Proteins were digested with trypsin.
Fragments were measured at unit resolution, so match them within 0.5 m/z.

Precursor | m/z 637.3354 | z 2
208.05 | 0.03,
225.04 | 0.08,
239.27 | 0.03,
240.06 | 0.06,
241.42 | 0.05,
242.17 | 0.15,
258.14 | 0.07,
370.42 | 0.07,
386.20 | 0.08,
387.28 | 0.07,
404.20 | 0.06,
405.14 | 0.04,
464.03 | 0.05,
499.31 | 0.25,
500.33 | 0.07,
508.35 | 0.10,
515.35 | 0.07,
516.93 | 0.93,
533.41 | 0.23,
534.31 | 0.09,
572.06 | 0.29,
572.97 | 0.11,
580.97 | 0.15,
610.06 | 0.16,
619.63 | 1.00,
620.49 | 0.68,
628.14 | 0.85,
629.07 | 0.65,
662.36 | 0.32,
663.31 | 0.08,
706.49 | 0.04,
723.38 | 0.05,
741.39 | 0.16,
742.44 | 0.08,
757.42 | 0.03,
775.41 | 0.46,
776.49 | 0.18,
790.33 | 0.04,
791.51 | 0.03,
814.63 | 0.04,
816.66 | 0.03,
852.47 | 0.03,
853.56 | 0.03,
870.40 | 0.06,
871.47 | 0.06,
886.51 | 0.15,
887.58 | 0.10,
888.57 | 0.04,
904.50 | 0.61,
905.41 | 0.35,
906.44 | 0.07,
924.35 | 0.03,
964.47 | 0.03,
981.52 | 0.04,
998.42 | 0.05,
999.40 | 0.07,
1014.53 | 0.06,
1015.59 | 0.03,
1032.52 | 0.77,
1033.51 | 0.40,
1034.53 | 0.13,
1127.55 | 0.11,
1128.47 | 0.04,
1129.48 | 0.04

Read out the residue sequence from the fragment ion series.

With m/z 637.3354 and charge 2+, the precursor has a neutral mass of 1272.656 Da.

Stepping through the y ions from the C-terminus, beginning from water plus a proton (19.018):
y ion 404.20: +385.18 = an unread stretch
y ion 533.41: +129.21 = E
y ion 662.36: +128.95 = E
y ion 775.41: +113.05 = L/I
y ion 904.50: +129.09 = E
y ion 1032.52: +128.02 = K/Q
Subtracting the last y ion from MH+: 241.14 = a gap (could be K/Q + L/I, in either order)

b series | from N-terminus | start H+ (1.007):
b2 242.17: +241.16 = a gap (could be K/Q + L/I, in either order)
b4 499.31: +257.14 = a gap (could be A + W, or C(+57.02) + P, or E + K/Q, or R + T, in either order)
b6 741.39: +242.08 = a gap (could be E + L/I, or K/Q + N, in either order)
b7 870.40: +129.01 = E
b8 998.42: +128.02 = K/Q
b9 1127.55: +129.13 = E
What remains between the final b ion and the whole peptide (MH+, less water)? 128.10 = K/Q

Sequence with mass gaps: [241.16](K/Q)ELEE(K/Q)E(K/Q). Each L may be isoleucine.

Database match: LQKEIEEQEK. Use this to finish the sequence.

Gap 241.16 -> LQ (241.143)
Total: 1272.656 Da calculated, 1272.656 Da from the precursor.

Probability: 0.99
Ion assignments: 242.17 (b2), 258.14 (y2-H2O), 386.20 (y3-H2O), 404.20 (y3), 499.31 (b4), 500.33 (b4 13C), 515.35 (y4-H2O), 516.93 (y8^2+), 533.41 (y4), 534.31 (y4 13C), 572.06 (y9-H2O^2+), 580.97 (y9^2+), 628.14 (prec-H2O^2+), 662.36 (y5), 663.31 (y5 13C), 723.38 (b6-H2O), 741.39 (b6), 742.44 (b6 13C), 757.42 (y6-H2O), 775.41 (y6), 776.49 (y6 13C), 852.47 (b7-H2O), 870.40 (b7), 886.51 (y7-H2O), 887.58 (y7-H2O 13C), 904.50 (y7), 905.41 (y7 13C), 981.52 (b8-NH3), 998.42 (b8), 1014.53 (y8-H2O), 1032.52 (y8), 1033.51 (y8 13C), 1127.55 (b9), 1128.47 (b9 13C)